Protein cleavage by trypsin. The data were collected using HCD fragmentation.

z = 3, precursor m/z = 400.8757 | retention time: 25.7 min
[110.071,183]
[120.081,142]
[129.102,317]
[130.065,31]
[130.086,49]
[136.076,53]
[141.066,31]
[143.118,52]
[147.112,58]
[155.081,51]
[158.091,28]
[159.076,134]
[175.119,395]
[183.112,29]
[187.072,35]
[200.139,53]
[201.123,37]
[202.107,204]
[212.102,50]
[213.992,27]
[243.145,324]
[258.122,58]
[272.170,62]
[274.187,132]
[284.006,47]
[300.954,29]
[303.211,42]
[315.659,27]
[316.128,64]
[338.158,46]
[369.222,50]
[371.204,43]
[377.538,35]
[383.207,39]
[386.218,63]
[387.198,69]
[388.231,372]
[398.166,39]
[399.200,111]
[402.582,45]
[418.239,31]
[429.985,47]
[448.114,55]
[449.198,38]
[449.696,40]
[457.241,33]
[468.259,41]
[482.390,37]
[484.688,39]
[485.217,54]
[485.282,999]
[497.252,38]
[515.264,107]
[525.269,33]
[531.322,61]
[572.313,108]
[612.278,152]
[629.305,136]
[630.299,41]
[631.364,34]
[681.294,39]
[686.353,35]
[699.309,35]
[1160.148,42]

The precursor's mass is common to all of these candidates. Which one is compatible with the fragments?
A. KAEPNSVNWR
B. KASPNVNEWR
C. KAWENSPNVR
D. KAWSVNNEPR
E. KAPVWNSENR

The answer is C.

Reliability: confident
Assigned peaks: 485.282: y4 | 175.119: y1 | 388.231: y3 | 243.145: y4^2 | 612.278: b5-NH3 | 629.305: b5 | 274.187: y2 | 399.200: y7-H2O^2 | 572.313: y5 | 515.264: b4 | 316.128: int. WE | 386.218: b3 | 258.122: int. AW | 200.139: b2 | 212.102: int. PN | 371.204: y3-NH3 | 468.259: y4-NH3 | 497.252: b4-H2O | 686.353: y6 | 699.309: b6-NH3 | 183.112: b2-NH3 | 158.091: y1-NH3